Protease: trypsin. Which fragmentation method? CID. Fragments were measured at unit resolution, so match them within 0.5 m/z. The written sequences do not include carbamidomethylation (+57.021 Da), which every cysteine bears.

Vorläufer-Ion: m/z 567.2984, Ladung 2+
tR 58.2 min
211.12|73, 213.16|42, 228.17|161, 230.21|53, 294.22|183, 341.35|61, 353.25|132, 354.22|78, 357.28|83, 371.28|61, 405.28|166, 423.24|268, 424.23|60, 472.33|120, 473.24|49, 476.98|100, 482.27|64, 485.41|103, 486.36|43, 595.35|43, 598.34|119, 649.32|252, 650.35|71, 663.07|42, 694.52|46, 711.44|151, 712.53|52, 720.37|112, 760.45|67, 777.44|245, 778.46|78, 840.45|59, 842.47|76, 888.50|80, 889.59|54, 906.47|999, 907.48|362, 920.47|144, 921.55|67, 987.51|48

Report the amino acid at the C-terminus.
K = lysine.

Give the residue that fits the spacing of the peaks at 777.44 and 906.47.
The spacing comes out at 129.03. That corresponds to glutamate (E), residue mass 129.04.

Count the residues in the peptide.
Its length is 9 residues.

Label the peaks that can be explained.
906.47 y7, 907.48 y7 isotope, 423.24 y3, 649.32 y5, 777.44 y6, 294.22 y2, 405.28 y3-H2O, 228.17 b2, 711.44 b6, 598.34 b5, 485.41 b4, 357.28 b3, 888.50 y7-H2O, 778.46 y6 isotope, 211.12 b2-NH3, 650.35 y5 isotope, 760.45 y6-NH3, 424.23 y3 isotope, 840.45 b7, 889.59 y7-H2O isotope, 712.53 b6 isotope, 987.51 b8, 694.52 b6-NH3, 486.36 b4 isotope

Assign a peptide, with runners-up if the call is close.
1) VQEQLLEM[Oxidation]K - secure

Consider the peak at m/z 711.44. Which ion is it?
The signal at m/z 711.44 corresponds to b6, namely the first 6 residues (VQEQLL), charge 1+.

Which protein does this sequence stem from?
Phospholipase D family protein (Bd1516, Q6MMV7, Bdellovibrio bacteriovorus), residues 146 to 154.